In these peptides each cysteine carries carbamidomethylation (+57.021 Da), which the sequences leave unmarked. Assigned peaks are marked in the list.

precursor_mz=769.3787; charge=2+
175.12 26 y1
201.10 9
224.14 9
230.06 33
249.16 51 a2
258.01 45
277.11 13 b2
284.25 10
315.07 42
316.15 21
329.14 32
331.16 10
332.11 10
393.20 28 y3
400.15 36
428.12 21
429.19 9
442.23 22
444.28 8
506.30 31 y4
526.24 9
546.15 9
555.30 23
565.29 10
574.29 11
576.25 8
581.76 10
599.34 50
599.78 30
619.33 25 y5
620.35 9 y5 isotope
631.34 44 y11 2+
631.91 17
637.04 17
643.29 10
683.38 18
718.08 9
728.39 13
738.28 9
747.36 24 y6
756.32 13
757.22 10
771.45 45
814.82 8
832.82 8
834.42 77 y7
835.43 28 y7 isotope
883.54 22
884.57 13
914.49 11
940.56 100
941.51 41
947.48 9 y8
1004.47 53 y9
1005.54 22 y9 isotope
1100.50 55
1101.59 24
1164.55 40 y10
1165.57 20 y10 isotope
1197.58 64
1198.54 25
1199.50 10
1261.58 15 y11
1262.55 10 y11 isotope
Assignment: FEPCGISQLLAM(ox)R
Est. probability: 0.99
Formula: C66H108N18O20S2
Backbone bonds with an ion: 10 of 12
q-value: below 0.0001
Organism: Trichodesmium erythraeum
Neutral mass: 1536.743 Da

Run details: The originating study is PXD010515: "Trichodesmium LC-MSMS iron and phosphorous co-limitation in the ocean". Material from Trichodesmium erythraeum IMS101 was analysed. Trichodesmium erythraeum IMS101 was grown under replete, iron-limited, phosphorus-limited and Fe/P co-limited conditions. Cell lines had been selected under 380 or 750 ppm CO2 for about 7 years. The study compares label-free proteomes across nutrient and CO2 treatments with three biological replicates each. The sample: strain: IMS101. Protein digestion was performed with trypsin. Spectra from Orbitrap Fusion. Expect fragment mass errors of up to 0.5 m/z.